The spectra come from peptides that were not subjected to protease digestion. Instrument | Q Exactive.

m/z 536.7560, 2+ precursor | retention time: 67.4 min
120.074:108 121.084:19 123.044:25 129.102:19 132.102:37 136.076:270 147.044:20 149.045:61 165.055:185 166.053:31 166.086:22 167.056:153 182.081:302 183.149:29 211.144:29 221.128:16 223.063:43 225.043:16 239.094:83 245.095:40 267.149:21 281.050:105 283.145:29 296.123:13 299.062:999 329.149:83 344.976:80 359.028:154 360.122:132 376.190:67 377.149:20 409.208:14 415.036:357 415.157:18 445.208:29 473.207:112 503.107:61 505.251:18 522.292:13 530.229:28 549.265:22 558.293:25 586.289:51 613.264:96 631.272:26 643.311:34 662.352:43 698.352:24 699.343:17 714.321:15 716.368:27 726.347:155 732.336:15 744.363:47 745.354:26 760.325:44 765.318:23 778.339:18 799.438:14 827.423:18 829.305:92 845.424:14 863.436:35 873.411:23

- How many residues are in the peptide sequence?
  The peptide is 9 residues long.

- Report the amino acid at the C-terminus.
  Y = tyrosine.

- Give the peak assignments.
  imm(Y) (136.08), y1 (182.08), a2 (183.15), b2 (211.14), y2 (329.15), internal PM(ox)D (360.12), b4-CH4SO (409.21), a4 (445.21), b4 (473.21), b5-CH4SO (522.29), internal PM(ox)DLG (530.23), a5 (558.29), b5 (586.29), internal PM(ox)DLGT (631.27), b6 (643.31), a7 (716.37), b7-H2O (726.35), b7 (744.36), b8-H2O (873.41)

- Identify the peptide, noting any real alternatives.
  LPM(ox)DLGTFY - secure

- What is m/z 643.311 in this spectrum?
  m/z 643.311 is b6: the first 6 residues (LPMDLG), charge 1+.

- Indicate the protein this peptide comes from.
  Autophagy-related protein 13 (ATG13, O75143), residues 459 to 467.